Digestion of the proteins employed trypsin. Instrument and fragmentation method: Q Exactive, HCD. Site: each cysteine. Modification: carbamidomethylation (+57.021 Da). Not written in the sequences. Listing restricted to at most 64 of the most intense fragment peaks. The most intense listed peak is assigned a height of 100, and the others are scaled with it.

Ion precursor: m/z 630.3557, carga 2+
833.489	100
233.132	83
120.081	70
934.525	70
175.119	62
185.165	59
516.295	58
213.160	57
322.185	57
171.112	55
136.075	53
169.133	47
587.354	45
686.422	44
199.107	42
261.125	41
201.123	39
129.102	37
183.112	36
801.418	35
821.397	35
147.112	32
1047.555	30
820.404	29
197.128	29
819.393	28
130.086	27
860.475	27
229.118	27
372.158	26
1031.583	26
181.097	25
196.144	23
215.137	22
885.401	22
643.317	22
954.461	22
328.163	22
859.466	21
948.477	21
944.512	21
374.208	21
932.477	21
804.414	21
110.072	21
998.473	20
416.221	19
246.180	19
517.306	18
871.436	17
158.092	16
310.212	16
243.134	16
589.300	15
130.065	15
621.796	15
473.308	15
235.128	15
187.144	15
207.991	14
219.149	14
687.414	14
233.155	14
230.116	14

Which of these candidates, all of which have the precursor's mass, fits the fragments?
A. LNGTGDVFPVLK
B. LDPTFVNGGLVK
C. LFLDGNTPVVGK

Best fit: B
For the b and y ions, the match counts are 1 for A, 10 for B and 1 for C.

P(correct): 99%
Assignments: Imm-F at 120.081, y1-H2O+ at 129.102, y1-NH3+ at 130.086, y1+ at 147.112, a2+ at 201.123, b2+ at 229.118, y2+ at 246.180, int. VNGG at 328.163, y5+ at 473.308, y10++ at 516.295, y6+ at 587.354, y7+ at 686.422, y8+ at 833.489, y9+ at 934.525, y10+ at 1031.583